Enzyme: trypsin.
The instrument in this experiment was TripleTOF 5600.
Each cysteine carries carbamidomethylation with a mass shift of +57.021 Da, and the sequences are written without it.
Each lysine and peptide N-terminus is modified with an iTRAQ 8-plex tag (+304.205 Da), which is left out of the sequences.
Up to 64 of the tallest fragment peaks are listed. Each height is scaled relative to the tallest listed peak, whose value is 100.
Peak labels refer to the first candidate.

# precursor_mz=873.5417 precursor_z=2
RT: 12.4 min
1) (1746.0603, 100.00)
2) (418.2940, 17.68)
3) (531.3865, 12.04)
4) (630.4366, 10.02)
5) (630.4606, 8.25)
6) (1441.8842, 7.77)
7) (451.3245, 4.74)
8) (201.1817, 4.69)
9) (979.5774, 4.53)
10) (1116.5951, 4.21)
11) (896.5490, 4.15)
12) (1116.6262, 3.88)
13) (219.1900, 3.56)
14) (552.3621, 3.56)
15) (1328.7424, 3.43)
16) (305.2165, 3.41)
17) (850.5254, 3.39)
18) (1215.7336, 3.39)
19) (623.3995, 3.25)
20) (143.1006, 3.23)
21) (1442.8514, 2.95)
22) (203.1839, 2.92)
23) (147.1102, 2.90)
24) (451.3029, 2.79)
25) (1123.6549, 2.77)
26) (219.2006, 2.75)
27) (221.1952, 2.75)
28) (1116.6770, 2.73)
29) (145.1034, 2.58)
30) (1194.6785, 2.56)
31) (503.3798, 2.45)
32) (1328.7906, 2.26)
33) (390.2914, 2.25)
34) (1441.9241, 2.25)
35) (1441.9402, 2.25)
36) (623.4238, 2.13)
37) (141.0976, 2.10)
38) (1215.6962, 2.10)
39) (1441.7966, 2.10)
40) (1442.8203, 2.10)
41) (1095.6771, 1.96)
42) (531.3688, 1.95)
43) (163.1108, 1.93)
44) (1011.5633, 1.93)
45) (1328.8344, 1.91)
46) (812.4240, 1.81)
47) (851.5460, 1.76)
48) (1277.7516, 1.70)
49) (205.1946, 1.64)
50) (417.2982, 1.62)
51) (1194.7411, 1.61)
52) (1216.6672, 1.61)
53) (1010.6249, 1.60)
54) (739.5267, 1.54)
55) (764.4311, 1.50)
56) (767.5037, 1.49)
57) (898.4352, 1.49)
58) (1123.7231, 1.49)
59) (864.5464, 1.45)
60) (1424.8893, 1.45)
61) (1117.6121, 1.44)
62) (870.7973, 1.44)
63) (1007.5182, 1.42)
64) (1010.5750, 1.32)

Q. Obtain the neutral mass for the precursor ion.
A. Applying (m/z − 1.00728) × 2 yields 1745.069 Da.

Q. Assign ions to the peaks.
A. {"451.3245": "y1", "552.3621": "y2", "623.3995": "y3", "850.5254": "y5", "979.5774": "y6", "1116.6262": "y7", "1215.6962": "y8", "1328.7906": "y9", "418.2940": "b1", "531.3865": "b2", "767.5037": "b4", "896.5490": "b5", "1010.5750": "b6", "1277.7516": "b9-H2O", "503.3798": "a2", "864.5464": "parent-H2O^2", "1746.0603": "parent"}

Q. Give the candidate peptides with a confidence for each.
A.
  LIVHENIATK (very high)

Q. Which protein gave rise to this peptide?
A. aminobutyraldehyde dehydrogenase (Ahy_B05g076147, A0A444Z2N9), residues 300 to 309 (shared; other genes: 1).

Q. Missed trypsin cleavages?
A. Missed sites: 0.

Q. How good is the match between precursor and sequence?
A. Compared with the calculated m/z (873.5403), the error amounts to +1.6 ppm.

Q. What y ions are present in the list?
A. y1, y2, y3, y5, y6, y7, y8 and y9.